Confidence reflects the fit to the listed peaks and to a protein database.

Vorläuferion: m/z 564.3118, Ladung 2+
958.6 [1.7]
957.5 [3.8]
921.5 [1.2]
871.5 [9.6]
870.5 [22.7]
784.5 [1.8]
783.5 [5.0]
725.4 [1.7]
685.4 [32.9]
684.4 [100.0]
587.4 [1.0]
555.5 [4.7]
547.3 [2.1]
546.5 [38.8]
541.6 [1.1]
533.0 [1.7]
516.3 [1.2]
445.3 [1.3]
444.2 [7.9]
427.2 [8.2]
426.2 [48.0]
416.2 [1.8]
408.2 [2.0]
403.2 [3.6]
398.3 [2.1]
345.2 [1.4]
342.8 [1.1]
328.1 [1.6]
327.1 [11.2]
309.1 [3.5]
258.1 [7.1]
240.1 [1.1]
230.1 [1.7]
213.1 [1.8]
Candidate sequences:
#1 (cam)-ISSVPAINNR (0.85)
Modified residues: carbamidomethylation on the N-terminus
Monoisotopic mass: 1126.6095 Da
Mass error: -0.4 ppm
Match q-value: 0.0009
From protein: Prolargin (PRELP, P51888)
Protein positions: 303-312
Precursor neutral mass: 1126.609 Da
Order not shown by the fragments: P5-A6, N8-R10
Interpreted peaks: 403.2 (y3); 516.3 (y4); 684.4 (y6); 783.5 (y7); 870.5 (y8); 957.5 (y9); 258.1 (b2); 345.2 (b3); 444.2 (b4); 725.4 (b7); 327.1 (b3-H2O); 426.2 (b4-H2O); 555.5 (p-H2O^2); 427.2 (b4-H2O+i); 445.3 (b4+i); 685.4 (y6+i); 784.5 (y7+i); 871.5 (y8+i); 958.6 (y9+i)

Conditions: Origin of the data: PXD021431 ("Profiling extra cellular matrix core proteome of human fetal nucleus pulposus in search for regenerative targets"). Species sampled: Homo sapiens. Sample details: material: nucleus pulposus tissue; extract: total protein (RIPA and 2% SDS), SDS-PAGE pre-fractionated. Protein cleavage by trypsin. How were the spectra acquired? On LTQ Orbitrap Velos, using CID. Fragment tolerance: 0.5 m/z.